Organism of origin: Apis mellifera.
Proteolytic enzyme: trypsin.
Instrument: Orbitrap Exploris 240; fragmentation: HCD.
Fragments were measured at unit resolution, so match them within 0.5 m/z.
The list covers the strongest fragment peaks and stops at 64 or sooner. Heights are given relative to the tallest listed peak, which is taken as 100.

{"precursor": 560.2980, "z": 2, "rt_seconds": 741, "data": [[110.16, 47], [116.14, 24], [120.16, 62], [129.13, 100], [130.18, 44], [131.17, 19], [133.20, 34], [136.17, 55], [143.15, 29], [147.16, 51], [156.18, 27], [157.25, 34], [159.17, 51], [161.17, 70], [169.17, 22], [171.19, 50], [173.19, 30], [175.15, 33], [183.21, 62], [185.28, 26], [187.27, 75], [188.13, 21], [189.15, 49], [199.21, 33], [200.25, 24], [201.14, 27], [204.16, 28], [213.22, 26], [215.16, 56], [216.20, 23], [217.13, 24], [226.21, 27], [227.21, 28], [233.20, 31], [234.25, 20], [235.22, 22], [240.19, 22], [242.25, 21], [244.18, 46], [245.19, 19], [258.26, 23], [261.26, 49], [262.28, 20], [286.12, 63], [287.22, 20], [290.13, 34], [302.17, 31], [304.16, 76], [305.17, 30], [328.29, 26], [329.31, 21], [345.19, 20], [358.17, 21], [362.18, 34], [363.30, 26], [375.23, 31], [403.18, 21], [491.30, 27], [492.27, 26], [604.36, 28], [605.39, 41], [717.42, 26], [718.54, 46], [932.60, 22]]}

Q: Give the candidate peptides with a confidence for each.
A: TSDVIIETNK - almost certain

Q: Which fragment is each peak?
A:
y(1)-18: 129.13
b(3): 304.16
a(2): 161.17
b(3)-18: 286.12
y(1): 147.16
b(2)-18: 171.19
b(2): 189.15
y(2): 261.26
y(3): 362.18
a(4): 375.23
y(5): 604.36
y(4): 491.30
y(6): 717.42
b(4): 403.18
y(3)-17: 345.19

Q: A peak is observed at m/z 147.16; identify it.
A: m/z 147.16 is labelled y(1), which refers to the last residue (K), charge 1+.

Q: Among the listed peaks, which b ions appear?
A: b2, b3 and b4.

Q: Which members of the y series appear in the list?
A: y1, y2, y3, y4, y5 and y6.

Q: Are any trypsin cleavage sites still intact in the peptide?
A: No.